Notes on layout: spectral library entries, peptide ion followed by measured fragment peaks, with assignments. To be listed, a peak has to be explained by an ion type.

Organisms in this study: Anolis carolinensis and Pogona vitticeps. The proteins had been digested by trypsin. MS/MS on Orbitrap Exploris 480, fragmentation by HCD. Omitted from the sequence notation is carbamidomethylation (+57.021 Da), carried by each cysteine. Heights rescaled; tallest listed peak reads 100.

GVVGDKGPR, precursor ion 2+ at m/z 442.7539
129.1027 100 a(2)
157.0977 26 b(2)
175.1201 12 y(1)
315.1723 14 y(6) 2+
364.7070 34 y(7) 2+
457.2898 33 y(4)
572.3107 17 y(5)
629.3384 71 y(6)
728.4058 58 y(7)
Certainty: 0.99

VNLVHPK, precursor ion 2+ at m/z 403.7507
110.0714 77 immonium H
129.1028 100 y(1)-H2O
147.1131 11 y(1)
197.0929 11 b(2)-NH3
214.1200 25 b(2)
226.1568 24 y(2)-H2O
244.1663 41 y(2)
327.2006 14 b(3)
350.2189 19 int. LVH
381.2253 16 y(3)
464.2622 24 int. NLVH
480.2945 18 y(4)
593.3812 34 y(5)
690.3942 20 y(6)-NH3
707.4234 52 y(6)
Certainty: 0.99

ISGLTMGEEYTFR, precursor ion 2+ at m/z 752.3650
120.0813 42 immonium F
136.0763 25 immonium Y
173.1296 16 a(2)
175.1207 15 y(1)
201.1252 13 b(2)
240.1356 43 b(3)-H2O
258.1459 25 b(3)
586.3004 20 y(4)
643.3073 10 y(11)-H2O 2+
715.3438 24 y(5)
901.4053 98 y(7)
1032.4528 66 y(8)
1133.4985 100 y(9)
1303.6047 26 y(11)
1390.6331 24 y(12)
Certainty: 0.99